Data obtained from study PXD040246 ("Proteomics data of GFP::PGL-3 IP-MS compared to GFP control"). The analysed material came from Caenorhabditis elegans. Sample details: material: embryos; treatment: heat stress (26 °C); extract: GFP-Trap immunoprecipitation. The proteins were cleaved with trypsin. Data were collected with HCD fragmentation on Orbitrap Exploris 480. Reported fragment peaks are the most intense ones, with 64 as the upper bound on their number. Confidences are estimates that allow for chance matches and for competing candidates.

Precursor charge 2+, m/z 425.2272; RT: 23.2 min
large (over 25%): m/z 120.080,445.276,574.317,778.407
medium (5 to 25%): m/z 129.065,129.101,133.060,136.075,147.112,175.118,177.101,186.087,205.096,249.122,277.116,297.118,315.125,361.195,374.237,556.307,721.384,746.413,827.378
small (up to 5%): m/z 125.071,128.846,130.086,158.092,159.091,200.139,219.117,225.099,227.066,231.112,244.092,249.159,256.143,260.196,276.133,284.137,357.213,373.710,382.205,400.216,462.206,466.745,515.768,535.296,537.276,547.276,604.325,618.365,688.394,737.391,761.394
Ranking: {"AGFEANIK": "confident"}
Elemental formula: C38H60N10O12
Calculated mass: 848.4392 Da
Mass error: +0.7 ppm
Cleavages seen: 7 of 7
From protein: Pre-mRNA-processing factor 39 (prp-39, Q22961)
Protein's organism: Caenorhabditis elegans
Residues whose order the peaks leave open: none
Ion assignments:
- imm(F), 120.080
- b2, 129.065
- y1-H2O, 129.101
- y1-NH3, 130.086
- y1, 147.112
- internal AN-CO, 158.092
- internal GF-CO, 177.101
- internal AN, 186.087
- internal GF, 205.096
- internal FE-CO, 249.122
- y2, 260.196
- b3, 276.133
- internal FE, 277.116
- y3-NH3, 357.213
- y6^2+, 361.195
- y3, 374.237
- y4, 445.276
- y5-H2O, 556.307
- y5, 574.317
- y6, 721.384
- y7, 778.407